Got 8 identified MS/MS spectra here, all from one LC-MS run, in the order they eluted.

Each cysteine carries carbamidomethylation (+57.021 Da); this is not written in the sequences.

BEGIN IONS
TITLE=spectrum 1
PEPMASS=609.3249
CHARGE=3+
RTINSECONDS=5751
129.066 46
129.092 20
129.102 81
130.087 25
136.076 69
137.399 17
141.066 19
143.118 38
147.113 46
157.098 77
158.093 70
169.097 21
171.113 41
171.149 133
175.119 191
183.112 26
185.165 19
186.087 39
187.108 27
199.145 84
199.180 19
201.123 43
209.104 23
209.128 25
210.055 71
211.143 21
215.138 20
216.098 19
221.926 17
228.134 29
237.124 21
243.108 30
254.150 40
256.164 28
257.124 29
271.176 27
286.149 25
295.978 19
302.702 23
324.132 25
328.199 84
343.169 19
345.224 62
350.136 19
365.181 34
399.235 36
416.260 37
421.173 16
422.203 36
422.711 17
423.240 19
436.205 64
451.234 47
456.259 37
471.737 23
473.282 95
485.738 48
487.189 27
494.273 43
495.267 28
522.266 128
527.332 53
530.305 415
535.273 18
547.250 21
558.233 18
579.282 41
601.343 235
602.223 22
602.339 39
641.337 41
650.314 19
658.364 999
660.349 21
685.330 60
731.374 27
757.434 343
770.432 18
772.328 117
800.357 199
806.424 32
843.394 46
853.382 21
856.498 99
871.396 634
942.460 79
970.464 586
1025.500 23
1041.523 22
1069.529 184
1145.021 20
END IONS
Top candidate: VVDHAYDAVVVGAGGAGLR, confident, 99%
Modifications: none | Protein's organism: Caenorhabditis elegans
Fragment ions: internal GA 129.066, internal VG-CO 129.102, immonium Y 136.076, internal AV-CO 143.118, internal VG 157.098, y1-NH3 158.093, internal AV 171.113, a2 171.149, y1 175.119, internal GAG 186.087, b2 199.145, internal HA 209.104, internal VGA 228.134, internal GAGG 243.108, internal VVG 256.164, internal AGGA 257.124, y2-NH3 271.176, internal DHA 324.132, y3-NH3 328.199, b6²⁺ 343.169, y3 345.224, internal AYD 350.136, y4-NH3 399.235, y4 416.260, internal AYDA 421.173, b8²⁺ 436.205, b4 451.234, y5-NH3 456.259, y5 473.282, b9²⁺ 485.738, a5 494.273, b5 522.266, y6 530.305, b10²⁺ 535.273, y7 601.343, y8-NH3 641.337, y8 658.364, b6 685.330, y9 757.434, b7 800.357, b8-H2O 853.382, y10 856.498, b8 871.396, b9 970.464, b10 1069.529

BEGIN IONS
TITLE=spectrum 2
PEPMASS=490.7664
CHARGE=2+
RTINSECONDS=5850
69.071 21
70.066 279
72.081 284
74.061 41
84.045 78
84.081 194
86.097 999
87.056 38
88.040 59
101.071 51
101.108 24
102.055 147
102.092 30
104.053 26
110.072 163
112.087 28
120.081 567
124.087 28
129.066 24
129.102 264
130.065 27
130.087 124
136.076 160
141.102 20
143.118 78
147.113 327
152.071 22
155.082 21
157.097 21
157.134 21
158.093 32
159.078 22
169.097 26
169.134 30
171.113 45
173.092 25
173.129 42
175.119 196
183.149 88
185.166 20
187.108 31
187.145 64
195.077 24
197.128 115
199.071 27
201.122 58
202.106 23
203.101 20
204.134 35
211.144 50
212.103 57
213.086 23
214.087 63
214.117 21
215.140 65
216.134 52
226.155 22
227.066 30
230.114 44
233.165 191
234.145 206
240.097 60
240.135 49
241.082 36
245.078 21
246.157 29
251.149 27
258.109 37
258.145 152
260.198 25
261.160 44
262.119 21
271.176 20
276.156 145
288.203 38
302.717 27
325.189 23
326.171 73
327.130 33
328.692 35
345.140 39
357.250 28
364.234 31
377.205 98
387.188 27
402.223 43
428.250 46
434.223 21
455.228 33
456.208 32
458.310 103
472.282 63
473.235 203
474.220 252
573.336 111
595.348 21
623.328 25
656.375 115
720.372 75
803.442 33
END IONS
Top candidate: LFM[+15.9949]DGLIR, confident, 99%
Modifications: oxidation on M3 | Protein's organism: Caenorhabditis elegans
Fragment ions: immonium L/I 86.097, immonium D 88.040, immonium M 104.053, immonium R-NH3 112.087, immonium F 120.081, y1-NH3 158.093, y1 175.119, a2 233.165, b2 261.160, y2-NH3 271.176, y2 288.203, y7-CH4SO²⁺ 402.223, y7²⁺ 434.223, y4 458.310, y5 573.336, y6-CH4SO 656.375, y6 720.372, y7-CH4SO 803.442

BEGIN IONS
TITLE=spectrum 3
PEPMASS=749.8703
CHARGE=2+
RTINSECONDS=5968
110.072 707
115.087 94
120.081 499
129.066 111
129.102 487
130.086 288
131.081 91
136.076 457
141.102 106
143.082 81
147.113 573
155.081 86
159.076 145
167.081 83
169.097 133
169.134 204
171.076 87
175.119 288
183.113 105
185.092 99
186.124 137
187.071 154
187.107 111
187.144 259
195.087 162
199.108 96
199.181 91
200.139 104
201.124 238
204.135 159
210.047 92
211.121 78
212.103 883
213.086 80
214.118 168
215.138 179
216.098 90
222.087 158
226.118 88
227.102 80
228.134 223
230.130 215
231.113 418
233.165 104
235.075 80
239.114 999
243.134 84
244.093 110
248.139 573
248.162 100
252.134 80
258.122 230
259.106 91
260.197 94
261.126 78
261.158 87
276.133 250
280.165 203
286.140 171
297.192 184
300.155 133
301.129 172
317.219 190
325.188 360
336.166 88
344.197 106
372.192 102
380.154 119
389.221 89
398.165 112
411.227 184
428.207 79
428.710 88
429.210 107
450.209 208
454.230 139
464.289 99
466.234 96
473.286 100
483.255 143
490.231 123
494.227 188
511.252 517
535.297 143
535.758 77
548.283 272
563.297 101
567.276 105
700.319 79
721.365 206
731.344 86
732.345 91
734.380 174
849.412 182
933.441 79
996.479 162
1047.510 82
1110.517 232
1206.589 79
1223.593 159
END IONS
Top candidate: QFINFDSVHYTK, confident, 99%
Modifications: none | Protein's organism: Caenorhabditis elegans
Fragment ions: immonium H 110.072, immonium F 120.081, y1-H2O 129.102, y1-NH3 130.086, immonium Y 136.076, y1 147.113, a2 248.139, y2 248.162, b2-H2O 258.122, b2-NH3 259.106, b2 276.133, b3-NH3 372.192, b3 389.221, y3 411.227, y8-NH3²⁺ 490.231, b9-H2O²⁺ 535.758, y4 548.283, y6 734.380, y7 849.412, b8-H2O 933.441, y8 996.479, y9 1110.517, y10-NH3 1206.589, y10 1223.593

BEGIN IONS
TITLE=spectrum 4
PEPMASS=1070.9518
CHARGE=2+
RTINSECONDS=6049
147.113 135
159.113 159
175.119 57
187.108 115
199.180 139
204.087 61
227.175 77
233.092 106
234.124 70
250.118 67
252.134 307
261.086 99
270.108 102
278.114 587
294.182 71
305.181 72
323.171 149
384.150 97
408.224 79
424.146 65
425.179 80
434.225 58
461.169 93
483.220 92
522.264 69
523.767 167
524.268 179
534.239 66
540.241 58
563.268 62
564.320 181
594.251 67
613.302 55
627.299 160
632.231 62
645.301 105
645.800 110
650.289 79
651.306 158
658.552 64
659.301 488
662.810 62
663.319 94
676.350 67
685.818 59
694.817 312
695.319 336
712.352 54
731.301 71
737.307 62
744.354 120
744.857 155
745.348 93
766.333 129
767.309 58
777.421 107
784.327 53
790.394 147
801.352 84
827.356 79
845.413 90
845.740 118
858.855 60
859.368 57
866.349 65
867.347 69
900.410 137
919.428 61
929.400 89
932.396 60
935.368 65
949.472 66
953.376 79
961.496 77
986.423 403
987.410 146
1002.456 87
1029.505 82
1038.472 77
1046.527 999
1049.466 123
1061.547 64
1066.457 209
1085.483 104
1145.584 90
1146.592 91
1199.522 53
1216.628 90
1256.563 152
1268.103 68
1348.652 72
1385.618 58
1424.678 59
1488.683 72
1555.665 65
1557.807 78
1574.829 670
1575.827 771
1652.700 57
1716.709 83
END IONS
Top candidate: YNFPSM[+15.9949]EGNVGYDENNFK, confident, 99%
Modifications: oxidation on M6 | Protein's organism: Caenorhabditis elegans
Fragment ions: y1 147.113, a2 250.118, b2-NH3 261.086, b2 278.114, y2 294.182, y3 408.224, b3 425.179, internal PSM[+15.9949]E 461.169, y4 522.264, y9-H2O²⁺ 534.239, internal PSM[+15.9949]EGN 632.231, y5 651.306, y6 766.333, y15²⁺ 858.855, b7-H2O 867.347, y7 929.400, y16²⁺ 932.396, y8 986.423, y9 1085.483, y10 1199.522, y11 1256.563, y12 1385.618, y14-CH4SO 1555.665, y15 1716.709

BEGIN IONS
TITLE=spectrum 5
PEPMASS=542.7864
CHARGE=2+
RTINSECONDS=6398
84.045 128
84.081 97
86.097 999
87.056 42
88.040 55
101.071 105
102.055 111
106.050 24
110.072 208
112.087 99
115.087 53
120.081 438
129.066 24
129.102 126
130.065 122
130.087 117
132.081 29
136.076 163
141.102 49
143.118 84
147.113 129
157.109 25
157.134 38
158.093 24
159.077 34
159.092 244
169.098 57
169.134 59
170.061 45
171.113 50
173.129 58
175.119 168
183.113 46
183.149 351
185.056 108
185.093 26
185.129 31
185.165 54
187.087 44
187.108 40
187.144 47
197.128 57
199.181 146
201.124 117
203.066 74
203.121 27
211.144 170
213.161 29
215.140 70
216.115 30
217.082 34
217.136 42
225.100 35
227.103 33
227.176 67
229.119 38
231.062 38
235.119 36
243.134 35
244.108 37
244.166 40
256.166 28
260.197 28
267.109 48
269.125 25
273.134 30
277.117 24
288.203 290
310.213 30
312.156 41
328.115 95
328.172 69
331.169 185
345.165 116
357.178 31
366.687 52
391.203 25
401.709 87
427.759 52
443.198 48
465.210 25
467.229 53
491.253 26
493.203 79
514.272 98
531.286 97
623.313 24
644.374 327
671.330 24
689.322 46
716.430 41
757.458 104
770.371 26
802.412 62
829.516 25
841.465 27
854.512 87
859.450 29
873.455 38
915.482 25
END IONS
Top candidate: DDPILQDLR, confident, 99%
Modifications: none | Protein's organism: Caenorhabditis elegans
Fragment ions: immonium Q-NH3 84.045, immonium L/I 86.097, a1 88.040, immonium Q 101.071, immonium R-NH3 112.087, y1-H2O 157.109, y1-NH3 158.093, y1 175.119, a2 203.066, b2 231.062, y2 288.203, b3 328.115, internal LQD 357.178, y7²⁺ 427.759, y4 531.286, y5 644.374, y6 757.458, y7 854.512

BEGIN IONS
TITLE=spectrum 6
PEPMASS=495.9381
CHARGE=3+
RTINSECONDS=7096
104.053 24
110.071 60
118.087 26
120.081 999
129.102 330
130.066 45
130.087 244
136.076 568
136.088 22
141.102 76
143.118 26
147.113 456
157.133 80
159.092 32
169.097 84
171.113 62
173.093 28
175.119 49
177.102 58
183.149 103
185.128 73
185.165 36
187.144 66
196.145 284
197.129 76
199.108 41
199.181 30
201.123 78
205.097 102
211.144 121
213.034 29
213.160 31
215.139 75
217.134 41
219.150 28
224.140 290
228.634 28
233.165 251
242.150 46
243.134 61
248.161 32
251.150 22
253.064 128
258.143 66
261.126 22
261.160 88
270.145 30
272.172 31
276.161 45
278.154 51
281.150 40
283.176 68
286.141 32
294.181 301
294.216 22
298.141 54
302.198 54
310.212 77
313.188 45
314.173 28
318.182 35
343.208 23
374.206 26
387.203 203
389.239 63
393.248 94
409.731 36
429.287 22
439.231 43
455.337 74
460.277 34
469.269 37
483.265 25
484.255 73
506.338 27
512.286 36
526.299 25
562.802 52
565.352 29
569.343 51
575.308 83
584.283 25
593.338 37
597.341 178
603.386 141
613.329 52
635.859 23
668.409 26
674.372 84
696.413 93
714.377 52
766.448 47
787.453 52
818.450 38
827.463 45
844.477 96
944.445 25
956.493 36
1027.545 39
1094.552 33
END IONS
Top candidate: FITPAELTSHLEK, confident, 99%
Modifications: none | Protein's organism: Caenorhabditis elegans
Fragment ions: immonium H 110.071, immonium F 120.081, y1-H2O 129.102, y2-NH3²⁺ 130.066, y1-NH3 130.087, y1 147.113, a2 233.165, y2-H2O 258.143, b2 261.160, internal TPA 270.145, internal PAE 298.141, internal AEL 314.173, y3 389.239, internal LTSH 439.231, b5-H2O 512.286, y4 526.299, y10²⁺ 562.802, y5 613.329, y6 714.377, y7 827.463, y9 1027.545

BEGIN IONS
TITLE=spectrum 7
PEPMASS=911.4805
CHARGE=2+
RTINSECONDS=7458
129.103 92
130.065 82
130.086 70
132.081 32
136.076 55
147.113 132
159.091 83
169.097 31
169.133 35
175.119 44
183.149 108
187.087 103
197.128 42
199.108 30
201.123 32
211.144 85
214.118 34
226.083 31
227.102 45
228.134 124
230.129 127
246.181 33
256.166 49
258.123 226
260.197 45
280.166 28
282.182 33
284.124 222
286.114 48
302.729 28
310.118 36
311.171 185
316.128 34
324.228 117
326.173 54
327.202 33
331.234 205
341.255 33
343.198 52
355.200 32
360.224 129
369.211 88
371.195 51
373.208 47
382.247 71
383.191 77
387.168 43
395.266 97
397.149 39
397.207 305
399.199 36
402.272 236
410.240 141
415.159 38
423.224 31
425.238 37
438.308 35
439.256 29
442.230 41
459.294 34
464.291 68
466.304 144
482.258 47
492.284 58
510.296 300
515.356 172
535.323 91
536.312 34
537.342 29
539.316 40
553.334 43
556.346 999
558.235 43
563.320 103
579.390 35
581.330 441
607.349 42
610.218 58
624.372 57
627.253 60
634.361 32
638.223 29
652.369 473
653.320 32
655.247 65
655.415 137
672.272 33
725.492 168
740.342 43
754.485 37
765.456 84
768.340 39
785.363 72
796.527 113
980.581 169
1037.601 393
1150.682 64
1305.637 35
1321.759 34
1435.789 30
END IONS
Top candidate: AWENGNIGPEVVPVNVK, confident, 99%
Modifications: none | Protein's organism: Caenorhabditis elegans
Fragment ions: y1-H2O 129.103, y1-NH3 130.086, y1 147.113, immonium W 159.091, internal VP-CO 169.133, internal VP 197.128, internal PE-CO 199.108, internal VN 214.118, internal PE 227.102, internal NI 228.134, a2 230.129, y2 246.181, b2 258.123, internal GPE 284.124, internal NGN 286.114, internal PVN 311.171, internal WE 316.128, internal PEV 326.173, y3-NH3 343.198, y3 360.224, internal GPEV 383.191, b3 387.168, internal VVPV 395.266, internal IGPE 397.207, internal NGNI 399.199, internal VPVN 410.240, internal ENGN 415.159, internal PEVV 425.238, y4 459.294, y10-H2O²⁺ 510.296, y5-NH3 539.316, y5 556.346, b5 558.235, y13-H2O²⁺ 652.369, b6-NH3 655.247, y6 655.415, b6 672.272, y7 754.485, b7-NH3 768.340, b7 785.363, y9 980.581, y10 1037.601, y11 1150.682, y13 1321.759, y14 1435.789

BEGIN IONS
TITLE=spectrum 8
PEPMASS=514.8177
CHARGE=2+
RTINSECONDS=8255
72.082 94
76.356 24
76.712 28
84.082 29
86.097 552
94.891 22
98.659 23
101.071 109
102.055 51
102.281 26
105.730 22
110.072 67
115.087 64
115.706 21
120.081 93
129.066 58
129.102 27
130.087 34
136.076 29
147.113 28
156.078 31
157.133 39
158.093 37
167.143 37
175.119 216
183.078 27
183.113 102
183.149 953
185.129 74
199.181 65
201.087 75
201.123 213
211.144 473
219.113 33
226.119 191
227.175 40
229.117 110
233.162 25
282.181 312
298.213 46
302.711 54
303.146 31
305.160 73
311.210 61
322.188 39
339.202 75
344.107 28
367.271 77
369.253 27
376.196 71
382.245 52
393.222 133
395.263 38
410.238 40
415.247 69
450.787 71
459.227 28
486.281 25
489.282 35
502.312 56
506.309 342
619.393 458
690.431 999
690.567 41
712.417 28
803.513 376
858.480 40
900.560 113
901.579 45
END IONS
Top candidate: GAPLAIIAFR, confident, 99%
Modifications: none | Protein's organism: Caenorhabditis elegans
Fragment ions: immonium L/I 86.097, a2 101.071, immonium F 120.081, b2 129.066, internal LA-CO 157.133, y1-NH3 158.093, y1 175.119, internal PL-CO 183.149, internal LA 185.129, internal II-CO 199.181, internal PL 211.144, internal AF 219.113, b3 226.119, internal II 227.175, internal APL 282.181, internal LAI 298.213, y2-NH3 305.160, a4 311.210, y2 322.188, b4 339.202, internal AIIA 369.253, y3-NH3 376.196, a5 382.245, y3 393.222, internal PLAI 395.263, b5 410.238, y8²⁺ 450.787, y4-NH3 489.282, y4 506.309, y5 619.393, y6 690.431, y7 803.513, y8 900.560

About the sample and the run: The study's record names Caenorhabditis elegans and Homo sapiens. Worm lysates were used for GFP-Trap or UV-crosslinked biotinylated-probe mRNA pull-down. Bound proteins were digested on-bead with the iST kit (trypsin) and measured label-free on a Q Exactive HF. Protein cleavage by trypsin. The peptide ions were fragmented by HCD; the mass spectrometer was Q Exactive HF.